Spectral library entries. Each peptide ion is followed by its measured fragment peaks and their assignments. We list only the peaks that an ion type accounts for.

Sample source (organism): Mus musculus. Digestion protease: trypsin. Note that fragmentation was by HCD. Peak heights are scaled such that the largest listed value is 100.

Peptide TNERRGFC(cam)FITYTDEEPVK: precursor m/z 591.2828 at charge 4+
102.055 [10] <immonium E>
120.081 [37] <immonium F>
129.102 [30] <y1-H2O>
130.086 [14] <y1-NH3>
133.043 [5] <immonium C(cam)>
136.076 [100] <immonium Y>
147.113 [27] <y1>
169.133 [14] <PV-CO internal>
189.087 [3] <TD-CO internal>
197.129 [10] <PV internal>
199.071 [2] <b2-NH3>
215.139 [5] <IT internal>
217.082 [8] <TD internal>
227.102 [3] <EP internal>
231.097 [7] <EE-CO internal>
237.123 [8] <TY-CO internal>
245.076 [4] <DE internal>
246.181 [6] <y2>
259.093 [3] <EE internal>
265.118 [16] <TY internal>
343.234 [37] <y3>
346.124 [3] <TDE internal>
431.220 [4] <b7²⁺>
454.265 [9] <y4-H2O>
461.559 [6] <b11³⁺>
472.276 [5] <y4>
511.235 [19] <b8²⁺>
583.309 [4] <y5-H2O>
584.769 [22] <b9²⁺>
601.319 [11] <y5>
641.311 [10] <b10²⁺>
682.830 [18] <b11-H2O²⁺>
691.835 [13] <b11²⁺>
716.345 [16] <y6>
773.367 [4] <b12²⁺>
799.381 [2] <y7-H2O>
817.394 [16] <y7>
844.407 [3] <b7-NH3>
872.396 [2] <b14-H2O²⁺>
872.899 [3] <b14-NH3²⁺>
980.458 [4] <y8>
1004.437 [3] <b8-NH3>
1081.499 [2] <y9>
Conf.: very strong, 99%